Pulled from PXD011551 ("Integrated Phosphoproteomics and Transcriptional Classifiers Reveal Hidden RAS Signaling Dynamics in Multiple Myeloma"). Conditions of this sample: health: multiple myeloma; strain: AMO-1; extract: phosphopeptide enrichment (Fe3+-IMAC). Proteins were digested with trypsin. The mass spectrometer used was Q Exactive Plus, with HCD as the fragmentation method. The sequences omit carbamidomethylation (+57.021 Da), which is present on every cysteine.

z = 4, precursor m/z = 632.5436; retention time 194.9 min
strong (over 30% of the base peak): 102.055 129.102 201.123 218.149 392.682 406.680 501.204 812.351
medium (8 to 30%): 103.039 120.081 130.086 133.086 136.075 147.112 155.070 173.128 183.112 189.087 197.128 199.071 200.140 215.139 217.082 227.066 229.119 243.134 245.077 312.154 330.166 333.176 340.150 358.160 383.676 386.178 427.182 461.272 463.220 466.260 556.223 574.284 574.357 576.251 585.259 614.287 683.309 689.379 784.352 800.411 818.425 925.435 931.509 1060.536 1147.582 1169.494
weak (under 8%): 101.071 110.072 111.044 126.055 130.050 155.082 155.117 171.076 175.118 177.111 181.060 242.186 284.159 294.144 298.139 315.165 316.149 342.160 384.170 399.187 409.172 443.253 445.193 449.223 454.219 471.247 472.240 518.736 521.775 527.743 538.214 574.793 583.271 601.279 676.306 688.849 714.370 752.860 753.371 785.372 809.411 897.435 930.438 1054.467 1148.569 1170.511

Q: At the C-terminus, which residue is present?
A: Lysine (K)

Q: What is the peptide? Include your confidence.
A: RNDDIS(+79.97)ELEDLSELEDLKDAK
Match probability: 0.99

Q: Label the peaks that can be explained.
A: 102.055 imm. E; 129.102 y1-H2O; 130.086 y1-NH3; 147.112 y1; 189.087 internal-SE-CO; 199.071 internal-SE-H2O; 200.140 y2-H2O; 201.123 y2-NH3; 215.139 internal-EL-CO; 217.082 internal-SE; 218.149 y2; 227.066 internal-ED-H2O; 229.119 internal-DI; 242.186 internal-LK; 243.134 internal-EL; 245.077 internal-ED; 312.154 internal-LSE-H2O; 315.165 y3-H2O; 316.149 y3-NH3; 330.166 internal-LSE; 333.176 y3; 340.150 internal-LED-H2O; 342.160 b6-H3PO4^2; 358.160 internal-LED; 386.178 b3; 406.680 b7-H3PO4^2; 445.193 internal-EDLS; 461.272 y4; 463.220 b8-H3PO4^2; 466.260 y8^2; 471.247 internal-LEDL; 472.240 internal-DLKD; 501.204 b4; 521.775 y9-H2O^2; 527.743 b9-H3PO4^2; 574.357 y5; 585.259 b10-H3PO4^2; 614.287 b5; 683.309 b6-H3PO4; 689.379 y6; 800.411 y7-H2O; 809.411 y14^2; 812.351 b7-H3PO4; 818.425 y7; 925.435 b8-H3PO4; 931.509 y8; 1054.467 b9-H3PO4; 1147.582 y10; 1169.494 b10-H3PO4

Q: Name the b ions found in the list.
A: b3, b4 and b5.

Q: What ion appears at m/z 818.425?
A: mz=818.425; ion=y7; description=the last 7 residues (EDLKDAK), charge 1+